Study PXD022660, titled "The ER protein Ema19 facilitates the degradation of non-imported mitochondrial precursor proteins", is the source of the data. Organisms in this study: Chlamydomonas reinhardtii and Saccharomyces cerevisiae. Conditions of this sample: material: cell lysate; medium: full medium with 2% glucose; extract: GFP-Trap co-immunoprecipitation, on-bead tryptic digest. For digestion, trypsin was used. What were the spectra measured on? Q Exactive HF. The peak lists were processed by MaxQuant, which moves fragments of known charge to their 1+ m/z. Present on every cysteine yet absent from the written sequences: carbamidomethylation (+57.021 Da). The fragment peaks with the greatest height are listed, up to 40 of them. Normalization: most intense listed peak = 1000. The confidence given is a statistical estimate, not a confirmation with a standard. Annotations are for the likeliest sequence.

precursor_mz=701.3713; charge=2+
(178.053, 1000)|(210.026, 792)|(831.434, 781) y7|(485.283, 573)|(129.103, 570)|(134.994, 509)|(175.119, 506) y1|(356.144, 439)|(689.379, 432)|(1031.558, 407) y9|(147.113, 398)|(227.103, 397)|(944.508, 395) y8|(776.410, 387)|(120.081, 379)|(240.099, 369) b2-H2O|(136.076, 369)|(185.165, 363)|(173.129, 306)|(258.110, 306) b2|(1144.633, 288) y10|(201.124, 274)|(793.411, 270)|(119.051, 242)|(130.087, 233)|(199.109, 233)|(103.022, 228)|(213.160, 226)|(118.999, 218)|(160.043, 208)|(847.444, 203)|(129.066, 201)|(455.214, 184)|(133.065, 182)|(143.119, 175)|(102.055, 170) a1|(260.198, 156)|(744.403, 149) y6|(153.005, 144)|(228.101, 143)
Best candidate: EQISISLNNVER
Posterior probability: 0.99
PTMs: none; Precursor error: +1.5 ppm; Explained intensity: 24%; Bonds covered: 6 of 11; Protein: Nuclear control of ATPase protein 2 (NCA2, Q12374); Taxon: Saccharomyces cerevisiae; Neutral mass: 1400.728 Da; Stretches of unproven order: E1-Q2, L7-E11